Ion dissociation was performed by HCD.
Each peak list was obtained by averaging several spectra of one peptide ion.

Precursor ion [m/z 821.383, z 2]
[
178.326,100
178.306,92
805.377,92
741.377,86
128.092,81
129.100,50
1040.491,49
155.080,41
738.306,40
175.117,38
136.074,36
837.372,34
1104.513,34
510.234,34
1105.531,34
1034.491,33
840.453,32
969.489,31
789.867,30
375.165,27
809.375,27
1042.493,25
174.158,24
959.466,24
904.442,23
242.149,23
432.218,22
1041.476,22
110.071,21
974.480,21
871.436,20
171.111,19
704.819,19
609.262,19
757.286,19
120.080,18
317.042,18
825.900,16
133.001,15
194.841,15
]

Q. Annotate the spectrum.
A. 136.074 Imm-Y | 155.080 b2 | 175.117 y1 | 375.165 b4 | 609.262 b6 | 738.306 b7 | 741.377 y6-CH4SO | 805.377 y6 | 809.375 a8 | 837.372 b8 | 840.453 y7-CH4SO | 904.442 y7 | 969.489 y8-CH4SO | 1104.513 y9 | 1105.531 y9 iso1

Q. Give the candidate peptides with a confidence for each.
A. {"PGYGYAEVPEEM[+15.9949]KR": 0.99}

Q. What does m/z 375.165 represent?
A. For m/z 375.165, the assignment is b4: the first 4 residues (PGYG), charge 1+.

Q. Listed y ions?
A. y1, y6, y7 and y9.